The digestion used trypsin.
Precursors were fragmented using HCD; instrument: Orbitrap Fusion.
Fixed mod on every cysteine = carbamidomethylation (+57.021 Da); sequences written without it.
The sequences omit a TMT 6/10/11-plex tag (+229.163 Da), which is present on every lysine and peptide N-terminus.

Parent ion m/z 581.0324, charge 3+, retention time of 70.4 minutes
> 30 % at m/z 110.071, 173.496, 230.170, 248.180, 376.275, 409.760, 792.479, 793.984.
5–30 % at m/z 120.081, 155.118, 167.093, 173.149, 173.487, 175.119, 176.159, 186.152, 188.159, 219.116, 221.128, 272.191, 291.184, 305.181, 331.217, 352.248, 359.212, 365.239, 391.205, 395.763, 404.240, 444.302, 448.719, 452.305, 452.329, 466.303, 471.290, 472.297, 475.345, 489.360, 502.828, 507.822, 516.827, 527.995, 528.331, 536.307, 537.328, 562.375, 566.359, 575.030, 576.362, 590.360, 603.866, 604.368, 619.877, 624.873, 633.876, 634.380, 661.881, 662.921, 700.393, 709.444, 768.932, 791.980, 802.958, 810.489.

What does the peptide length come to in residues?
10 residues.

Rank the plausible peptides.
KGSSITFSVK (99%)

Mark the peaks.
ion	m/z
cleaved tag	230.170
y1	376.275
b4^2+	409.760
y5-H2O	792.479
y3	562.375
b6^2+	516.827
b5^2+	466.303
y4	709.444
y5	810.489
b7^2+	590.360
y2	475.345
b6-H2O^2+	507.822
precursor-H2O^3+	575.030
b8^2+	633.876
b8-H2O^2+	624.873
immonium F	120.081

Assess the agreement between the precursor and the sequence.
That is an error of 0.0 ppm, since the calculated m/z is 581.0324.

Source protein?
Obscurin (OBSCN, A0A8W4FKS7), residues 6003 to 6012 (shared; other genes: 8).

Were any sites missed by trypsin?
1 in total, after K1.

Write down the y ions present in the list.
y1, y2, y3, y4 and y5.